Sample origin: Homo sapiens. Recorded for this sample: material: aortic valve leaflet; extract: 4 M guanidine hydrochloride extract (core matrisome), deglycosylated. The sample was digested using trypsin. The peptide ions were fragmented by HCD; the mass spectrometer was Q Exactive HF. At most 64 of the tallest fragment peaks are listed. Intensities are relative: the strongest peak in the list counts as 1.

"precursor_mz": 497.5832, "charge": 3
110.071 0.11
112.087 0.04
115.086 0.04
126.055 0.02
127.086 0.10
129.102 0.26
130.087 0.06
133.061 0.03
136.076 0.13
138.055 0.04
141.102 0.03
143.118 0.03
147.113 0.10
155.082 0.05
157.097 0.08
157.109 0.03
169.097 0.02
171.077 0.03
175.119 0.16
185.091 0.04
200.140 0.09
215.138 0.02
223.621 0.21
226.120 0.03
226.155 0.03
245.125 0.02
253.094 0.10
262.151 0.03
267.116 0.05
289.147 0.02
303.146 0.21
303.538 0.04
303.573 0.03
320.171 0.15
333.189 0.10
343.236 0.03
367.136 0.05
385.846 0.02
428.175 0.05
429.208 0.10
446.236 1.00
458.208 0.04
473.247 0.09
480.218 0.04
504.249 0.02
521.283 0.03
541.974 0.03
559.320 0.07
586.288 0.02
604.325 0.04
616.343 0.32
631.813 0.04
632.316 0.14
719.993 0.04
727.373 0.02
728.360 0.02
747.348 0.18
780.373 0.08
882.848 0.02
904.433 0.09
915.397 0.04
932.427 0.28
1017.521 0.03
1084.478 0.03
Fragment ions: y(1) (175.119) | y(2) (262.151) | y(3) (333.189) | y(4) (446.236) | y(4)²⁺ (223.621) | y(5) (559.320) | y(6) (616.343) | y(11)²⁺ (586.288) | b(2) (320.171) | b(5) (632.316) | b(6) (747.348) | b(8) (932.427) | y(1)-H2O (157.109) | y(2)-NH3 (245.125) | y(4)-NH3 (429.208) | y(7)-NH3 (727.373) | b(2)-NH3 (303.146) | b(8)-NH3 (915.397) | a(8) (904.433) | PS-CO internal (157.097) | PS internal (185.091) | PSQD internal (428.175) | R-NH3 immonium (112.087) | Y immonium (136.076)
Interpretation: YRPSQDQGLP[Oxidation]ASR - 0.90
Mods: oxidation on P10 | Mass error: +0.3 ppm | Matched intensity: 64% | Bond coverage: 9 of 12 | Observed mass: 1489.728 Da